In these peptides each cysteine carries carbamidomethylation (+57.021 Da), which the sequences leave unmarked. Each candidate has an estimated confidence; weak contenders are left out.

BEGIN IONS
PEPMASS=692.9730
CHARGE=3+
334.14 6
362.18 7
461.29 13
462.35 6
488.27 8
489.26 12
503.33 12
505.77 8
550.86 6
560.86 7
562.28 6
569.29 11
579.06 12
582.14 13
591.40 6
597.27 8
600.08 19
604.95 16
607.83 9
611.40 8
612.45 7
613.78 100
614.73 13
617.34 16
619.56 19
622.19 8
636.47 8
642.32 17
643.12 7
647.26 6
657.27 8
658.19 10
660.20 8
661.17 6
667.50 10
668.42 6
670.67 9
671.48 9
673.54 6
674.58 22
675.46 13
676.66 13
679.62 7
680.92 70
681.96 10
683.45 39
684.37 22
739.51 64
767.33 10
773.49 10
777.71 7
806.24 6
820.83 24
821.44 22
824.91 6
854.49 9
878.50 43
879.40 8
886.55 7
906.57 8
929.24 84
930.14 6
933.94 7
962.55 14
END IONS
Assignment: GYTDYPFLDEGKDDGAGEK
Conf.: 90%
PTMs: none
Molecular formula: C91H129N21O35
Theoretical neutral mass: 2075.8960 Da
Error: +0.6 ppm
Backbone bonds with an ion: 8 of 18
Organism: Ceratopteris richardii
Order taken from the database: G1-Y2, P6-F7, E10-D14, G15-K19
Ions assigned:
  461.29 y5
  503.33 y10^2
  560.86 y11^2
  582.14 b5-18
  600.08 b5
  617.34 y12^2
  739.51 y14^2
  820.83 y15^2
  878.50 y16^2
  929.24 y17^2

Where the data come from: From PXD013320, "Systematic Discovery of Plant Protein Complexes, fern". Origin (species): Ceratopteris richardii. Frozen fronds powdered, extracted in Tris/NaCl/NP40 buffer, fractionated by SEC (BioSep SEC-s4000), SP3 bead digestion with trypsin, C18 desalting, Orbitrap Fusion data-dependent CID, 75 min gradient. Recorded for this sample: run type: fraction series; material: frond extract; extract: native extract, size exclusion chromatography. The protease used was trypsin. Mass spectrometer used: Orbitrap Fusion. Low-resolution MS/MS; allow 0.5 m/z on fragment masses.